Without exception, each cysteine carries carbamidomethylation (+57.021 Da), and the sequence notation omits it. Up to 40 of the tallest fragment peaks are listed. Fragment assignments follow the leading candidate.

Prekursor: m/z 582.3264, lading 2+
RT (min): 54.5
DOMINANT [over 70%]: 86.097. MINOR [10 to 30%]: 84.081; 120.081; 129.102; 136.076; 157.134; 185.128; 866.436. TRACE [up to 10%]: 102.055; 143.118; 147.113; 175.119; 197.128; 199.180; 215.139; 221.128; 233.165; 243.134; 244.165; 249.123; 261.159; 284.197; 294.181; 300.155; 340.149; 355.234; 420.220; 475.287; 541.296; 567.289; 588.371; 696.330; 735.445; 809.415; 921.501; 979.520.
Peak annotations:
ion	m/z
y1	175.119
y4	420.220
y5	567.289
y6	696.330
y7	809.415
y8	866.436
y9	979.520
b2	185.128
b4	355.234
a2	157.134
int(IE-CO)	215.139
int(IE)	243.134
int(ILG)	284.197
int(GIE)	300.155
imm(L/I)	86.097
imm(E)	102.055
imm(F)	120.081
Shortlist:
* AILGIEFGSTR [confident]
Modifications: none
Error: +3.1 ppm
Intensity explained: 70%
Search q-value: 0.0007
Order not shown by the fragments: A1-I2, G8-T10

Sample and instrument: Proteolysis was carried out with trypsin. Acquisition was done on Q Exactive HF.